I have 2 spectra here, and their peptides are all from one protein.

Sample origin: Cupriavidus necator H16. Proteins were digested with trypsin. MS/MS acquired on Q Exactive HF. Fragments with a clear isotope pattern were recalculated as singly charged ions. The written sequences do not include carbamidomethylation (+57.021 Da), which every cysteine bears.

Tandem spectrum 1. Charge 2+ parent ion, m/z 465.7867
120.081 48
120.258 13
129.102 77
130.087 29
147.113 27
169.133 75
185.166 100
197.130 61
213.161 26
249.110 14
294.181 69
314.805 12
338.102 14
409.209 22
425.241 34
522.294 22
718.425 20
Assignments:
147.113	y1 +K
294.181	y2 +F
409.209	y3 +D
522.294	y4 +I
213.161	b2 +LV
129.102	y1-H2O
130.087	y1-NH3
185.166	a2
169.133	internal VP-CO
197.130	internal VP
425.241	internal PVID
120.081	immonium F
Best candidate: LVPVIDFK
ID confidence: almost certain

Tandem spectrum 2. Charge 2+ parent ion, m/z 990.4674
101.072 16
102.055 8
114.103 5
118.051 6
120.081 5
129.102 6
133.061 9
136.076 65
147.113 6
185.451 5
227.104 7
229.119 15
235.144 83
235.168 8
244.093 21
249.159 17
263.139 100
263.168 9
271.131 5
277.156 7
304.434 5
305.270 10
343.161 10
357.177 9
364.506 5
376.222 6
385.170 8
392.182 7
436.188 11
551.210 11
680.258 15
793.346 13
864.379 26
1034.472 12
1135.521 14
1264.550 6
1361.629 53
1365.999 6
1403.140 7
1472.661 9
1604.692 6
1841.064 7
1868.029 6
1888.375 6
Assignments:
147.113	y1 +K
436.188	y3 +CE
551.210	y4 +D
680.258	y5 +E
793.346	y6 +I
864.379	y7 +A
1034.472	y9 +GI
1135.521	y10 +T
1264.550	y11 +E
1361.629	y12 +P
1604.692	y14 +DQ
263.139	b2 +VY
376.222	b3 +I
129.102	y1-H2O
1472.661	y13-NH3
235.144	a2
227.104	internal PE
229.119	internal ID
244.093	internal DQ
249.159	internal YI-CO
277.156	internal YI
357.177	internal IDQ
385.170	internal PETG
392.182	internal YID
101.072	immonium Q
102.055	immonium E
136.076	immonium Y
Best candidate: VYIDQPETGIAIEDCEK
ID confidence: almost certain

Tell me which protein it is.
Ribosome maturation factor RimP (rimP, Q0K9B7).

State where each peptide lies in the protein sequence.
VYIDQPETGIAIEDCEK (31-47), LVPVIDFK (146-153).

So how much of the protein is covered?
Sequence coverage is 15% (25 of 162 residues).